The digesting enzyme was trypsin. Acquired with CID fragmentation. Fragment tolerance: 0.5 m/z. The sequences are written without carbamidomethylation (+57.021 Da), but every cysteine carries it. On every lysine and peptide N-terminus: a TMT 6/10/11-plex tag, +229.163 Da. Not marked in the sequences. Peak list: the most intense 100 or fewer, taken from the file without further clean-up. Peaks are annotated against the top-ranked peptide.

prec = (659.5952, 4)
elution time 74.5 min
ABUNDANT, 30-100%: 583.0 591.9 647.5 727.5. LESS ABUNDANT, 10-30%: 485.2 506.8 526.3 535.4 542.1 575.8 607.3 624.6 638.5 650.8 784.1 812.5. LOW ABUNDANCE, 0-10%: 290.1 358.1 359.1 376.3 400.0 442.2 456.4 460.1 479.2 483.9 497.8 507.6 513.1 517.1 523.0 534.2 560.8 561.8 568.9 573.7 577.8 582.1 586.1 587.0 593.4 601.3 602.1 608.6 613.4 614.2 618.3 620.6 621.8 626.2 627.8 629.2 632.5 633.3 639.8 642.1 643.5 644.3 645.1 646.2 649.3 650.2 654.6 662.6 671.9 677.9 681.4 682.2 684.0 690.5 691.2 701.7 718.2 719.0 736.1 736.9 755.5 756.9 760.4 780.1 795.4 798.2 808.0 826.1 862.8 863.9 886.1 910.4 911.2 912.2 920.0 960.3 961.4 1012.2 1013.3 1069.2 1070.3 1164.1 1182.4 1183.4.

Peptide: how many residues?
Number of residues: 19.

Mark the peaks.
376.3 is y1+, 483.9 is y6++, 647.5 is y9++, 727.5 is y10++, 485.2 is y10+++, 784.1 is y11++, 812.5 is y12++, 542.1 is y12+++, 575.8 is y13+++, 506.8 is b7++, 535.4 is b8++, 591.9 is b9++, 671.9 is b10++, 638.5 is y9-H2O++, 583.0 is b9-H2O++ or y8++

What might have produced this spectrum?
- NQNPDLTGLCEPTPQDHIK [99%]

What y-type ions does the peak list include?
y1, y6, y9, y10, y11, y12 and y13.